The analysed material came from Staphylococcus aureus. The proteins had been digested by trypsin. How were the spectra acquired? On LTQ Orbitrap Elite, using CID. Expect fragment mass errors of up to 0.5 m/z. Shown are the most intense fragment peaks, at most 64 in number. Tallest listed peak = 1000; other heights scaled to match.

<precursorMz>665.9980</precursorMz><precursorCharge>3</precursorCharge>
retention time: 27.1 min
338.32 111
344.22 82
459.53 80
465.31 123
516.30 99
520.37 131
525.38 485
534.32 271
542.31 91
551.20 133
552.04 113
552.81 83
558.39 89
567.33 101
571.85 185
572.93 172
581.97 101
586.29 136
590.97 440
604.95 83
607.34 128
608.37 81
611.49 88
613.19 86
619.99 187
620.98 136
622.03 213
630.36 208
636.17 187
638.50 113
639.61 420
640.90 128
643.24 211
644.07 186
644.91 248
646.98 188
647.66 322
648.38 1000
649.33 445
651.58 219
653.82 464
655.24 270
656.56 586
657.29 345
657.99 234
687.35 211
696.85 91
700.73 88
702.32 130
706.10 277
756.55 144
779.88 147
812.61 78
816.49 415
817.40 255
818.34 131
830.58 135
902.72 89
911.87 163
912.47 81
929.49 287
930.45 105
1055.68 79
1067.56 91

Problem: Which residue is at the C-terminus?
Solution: Arginine, R.

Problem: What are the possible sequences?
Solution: DRAVAGEGPTLIETM(+15.99)TYR (99%)

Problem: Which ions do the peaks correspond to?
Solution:
338.32  y2
586.29  y4
687.35  y5
816.49  y6
929.49  y7
756.55  b8
1067.56  b11
534.32  b11^2
590.97  b12^2
706.10  b14^2
912.47  y7-NH3
525.38  b11-H2O^2
817.40  y6 iso1
930.45  y7 iso1

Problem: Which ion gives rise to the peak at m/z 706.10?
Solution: The signal at m/z 706.10 is annotated b14^2: the first 14 residues (DRAVAGEGPTLIET), charge 2+.

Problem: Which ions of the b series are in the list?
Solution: b8, b11, b12 and b14.

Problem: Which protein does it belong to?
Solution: Pyruvate dehydrogenase E1 component subunit alpha (pdhA, P60089), residues 252 to 269.